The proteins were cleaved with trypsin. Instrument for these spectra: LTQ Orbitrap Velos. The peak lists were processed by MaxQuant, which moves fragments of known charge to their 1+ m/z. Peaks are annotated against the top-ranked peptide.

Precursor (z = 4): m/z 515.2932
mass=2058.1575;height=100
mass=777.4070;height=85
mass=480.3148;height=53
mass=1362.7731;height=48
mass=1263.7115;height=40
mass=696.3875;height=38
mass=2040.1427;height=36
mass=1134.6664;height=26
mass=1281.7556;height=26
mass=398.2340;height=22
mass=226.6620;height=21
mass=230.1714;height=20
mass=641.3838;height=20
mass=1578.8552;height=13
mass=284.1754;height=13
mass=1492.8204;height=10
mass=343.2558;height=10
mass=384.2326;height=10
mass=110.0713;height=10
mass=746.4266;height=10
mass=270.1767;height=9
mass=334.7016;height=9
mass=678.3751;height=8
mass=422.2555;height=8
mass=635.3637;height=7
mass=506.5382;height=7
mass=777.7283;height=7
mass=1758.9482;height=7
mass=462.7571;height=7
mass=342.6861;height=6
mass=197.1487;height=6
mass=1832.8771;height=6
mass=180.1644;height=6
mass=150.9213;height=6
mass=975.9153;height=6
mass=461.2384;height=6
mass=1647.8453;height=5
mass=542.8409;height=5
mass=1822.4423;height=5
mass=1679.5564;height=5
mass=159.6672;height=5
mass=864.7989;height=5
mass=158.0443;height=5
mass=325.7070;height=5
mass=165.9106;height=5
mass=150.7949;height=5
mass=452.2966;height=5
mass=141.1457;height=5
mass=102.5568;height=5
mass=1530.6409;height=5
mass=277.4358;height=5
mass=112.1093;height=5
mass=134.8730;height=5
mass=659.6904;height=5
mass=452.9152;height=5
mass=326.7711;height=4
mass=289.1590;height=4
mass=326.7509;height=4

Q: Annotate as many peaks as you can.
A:
- 110.0713: imm H
- 230.1714: cleaved tag
- 284.1754: b3++
- 343.2558: b1+
- 398.2340: b5++
- 462.7571: b6++
- 480.3148: b2+
- 641.3838: b7++
- 678.3751: b4-H2O+
- 696.3875: b4+
- 746.4266: y10++
- 777.4070: y6+
- 1134.6664: y7+
- 1263.7115: y8+
- 1281.7556: b7+
- 1362.7731: y9+
- 1578.8552: y11+
- 2058.1575: p+

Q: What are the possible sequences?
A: {"(tmt)-LHSEVEK(tmt)PLMNFR": "99%"}